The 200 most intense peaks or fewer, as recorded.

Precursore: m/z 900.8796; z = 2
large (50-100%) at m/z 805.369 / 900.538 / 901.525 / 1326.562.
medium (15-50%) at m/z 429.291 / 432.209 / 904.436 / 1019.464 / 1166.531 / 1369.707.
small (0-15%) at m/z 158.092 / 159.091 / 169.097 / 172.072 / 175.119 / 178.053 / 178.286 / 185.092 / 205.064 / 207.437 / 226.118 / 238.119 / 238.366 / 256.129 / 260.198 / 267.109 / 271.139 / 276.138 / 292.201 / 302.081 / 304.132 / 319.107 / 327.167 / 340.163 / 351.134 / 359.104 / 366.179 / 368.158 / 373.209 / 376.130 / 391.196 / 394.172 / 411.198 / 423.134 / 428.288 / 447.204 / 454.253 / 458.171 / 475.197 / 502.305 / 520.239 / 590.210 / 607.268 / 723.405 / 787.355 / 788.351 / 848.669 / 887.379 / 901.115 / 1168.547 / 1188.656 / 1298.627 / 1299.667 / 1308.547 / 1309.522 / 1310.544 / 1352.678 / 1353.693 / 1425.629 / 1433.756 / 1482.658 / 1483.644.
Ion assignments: y1 +R 175.119; y3 +SE 391.196; y4 +E 520.239; y5 +S 607.268; y7 +PT 805.369; y8 +V 904.436; y9 +D 1019.464; y10 +F 1166.531; y11 +C[Carbamidomethyl] 1326.562; y12 +V 1425.629; y13 +G 1482.658; b2 +GN 172.072; b3 +M[Oxidation] 319.107; b4 +G 376.130; b5 +V 475.197; y1-17 158.092; y7-18 787.355; y11-18 1308.547; b3-17 302.081; b4-17 359.104; b5-64 411.198; b5-17 458.171; a5 447.204; int(M[Oxidation]G) 205.064; int(M[Oxidation]GV) 304.132; int(C[Carbamidomethyl]FD) 423.134
Suggested sequence: GNM[Oxidation]GVC[Carbamidomethyl]FDVPTSESER (99%)
Elemental formula: C72H113N21O29S2
Monoisotopic mass: 1799.7454 Da
Bond coverage: 12 of 15
Observed mass: 1799.745 Da
Stretches of unproven order: G1-N2, P10-T11, S14-E15

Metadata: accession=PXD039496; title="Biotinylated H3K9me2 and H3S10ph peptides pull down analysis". Organism of origin: Mus musculus. The sample: strain: EGFP-SSC cell line; material: spermatogonial stem cell lysate; treatment: H3S10ph peptide bait; time: 48 h differentiation co-culture; extract: biotin-streptavidin peptide pull-down, on-bead digest. Digestion of the proteins employed trypsin. Measured on Orbitrap Fusion Lumos. Where isotope peaks gave a fragment's charge, it was converted to its singly charged m/z.